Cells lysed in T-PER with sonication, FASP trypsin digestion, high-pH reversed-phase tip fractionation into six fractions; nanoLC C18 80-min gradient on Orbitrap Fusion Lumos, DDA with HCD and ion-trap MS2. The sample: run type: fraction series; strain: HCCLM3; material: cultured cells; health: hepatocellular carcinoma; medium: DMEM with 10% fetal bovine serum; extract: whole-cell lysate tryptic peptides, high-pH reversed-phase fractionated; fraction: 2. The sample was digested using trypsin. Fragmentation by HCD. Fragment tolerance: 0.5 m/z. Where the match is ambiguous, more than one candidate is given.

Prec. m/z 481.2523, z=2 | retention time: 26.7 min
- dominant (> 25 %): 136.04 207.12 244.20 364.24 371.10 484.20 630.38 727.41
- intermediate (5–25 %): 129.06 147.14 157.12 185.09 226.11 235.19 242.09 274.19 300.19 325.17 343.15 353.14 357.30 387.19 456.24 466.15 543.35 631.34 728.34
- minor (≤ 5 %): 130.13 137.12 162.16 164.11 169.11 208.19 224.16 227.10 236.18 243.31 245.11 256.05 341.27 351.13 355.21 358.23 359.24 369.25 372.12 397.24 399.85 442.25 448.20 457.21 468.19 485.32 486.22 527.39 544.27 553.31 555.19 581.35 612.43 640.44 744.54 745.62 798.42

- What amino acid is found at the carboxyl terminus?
  Lysine (K).

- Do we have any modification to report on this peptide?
  Modifications to report: none.

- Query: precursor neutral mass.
  M = (m/z − 1.00728) × 2 = 960.490 Da.

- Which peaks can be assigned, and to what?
  147.14 is y1+, 244.20 is y2+, 357.30 is y3+, 543.35 is y5+, 630.38 is y6+, 727.41 is y7+, 364.24 is y7++, 798.42 is y8+, 235.19 is b2+, 129.06 is y1-H2O+, 226.11 is y2-H2O+, 612.43 is y6-H2O+, 207.12 is a2+, 358.23 is y3+ isotope, 544.27 is y5+ isotope, 631.34 is y6+ isotope, 728.34 is y7+ isotope

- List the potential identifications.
  YAPSGEIPK, near certain

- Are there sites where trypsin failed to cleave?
  No missed cleavages.

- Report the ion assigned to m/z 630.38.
  The ion y6+ accounts for m/z 630.38: the last 6 residues (SGEIPK), charge 1+.

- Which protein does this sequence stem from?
  UDP-glucose 6-dehydrogenase (UGDH, O60701), residues 473 to 481.

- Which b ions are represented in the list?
  b2.